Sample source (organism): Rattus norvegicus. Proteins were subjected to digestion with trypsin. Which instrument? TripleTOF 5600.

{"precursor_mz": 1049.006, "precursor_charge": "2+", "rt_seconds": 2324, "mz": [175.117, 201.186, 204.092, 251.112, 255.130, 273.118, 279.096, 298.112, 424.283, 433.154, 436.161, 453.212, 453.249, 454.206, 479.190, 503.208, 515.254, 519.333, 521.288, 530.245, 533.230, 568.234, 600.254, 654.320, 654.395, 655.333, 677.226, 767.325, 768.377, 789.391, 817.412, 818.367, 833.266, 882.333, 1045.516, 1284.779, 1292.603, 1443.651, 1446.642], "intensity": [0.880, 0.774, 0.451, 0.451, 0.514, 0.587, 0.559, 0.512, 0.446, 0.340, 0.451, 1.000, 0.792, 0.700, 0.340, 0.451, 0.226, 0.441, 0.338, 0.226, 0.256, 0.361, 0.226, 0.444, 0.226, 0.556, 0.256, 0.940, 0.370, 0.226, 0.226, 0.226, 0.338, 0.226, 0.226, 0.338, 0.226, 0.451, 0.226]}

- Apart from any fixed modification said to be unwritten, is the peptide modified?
  Yes, list an iTRAQ 8-plex tag on the N-terminus.

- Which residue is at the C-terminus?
  Arginine (R)

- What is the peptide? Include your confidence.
  [iTRAQ8plex]-FSDYVEVADAQDYDR [0.99]

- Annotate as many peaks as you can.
  175.117 y1
453.212 y3
568.234 y4
767.325 y6
1443.651 y12
817.412 b4
1045.516 b6
273.118 y2-NH3
424.283 a1

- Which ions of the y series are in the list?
  y1, y3, y4, y6 and y12.

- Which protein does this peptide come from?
  Phosphatase and actin regulator 1 (Phactr1, P62024), residues 522 to 536.

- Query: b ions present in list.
  b4 and b6.

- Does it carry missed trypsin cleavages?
  No site was missed.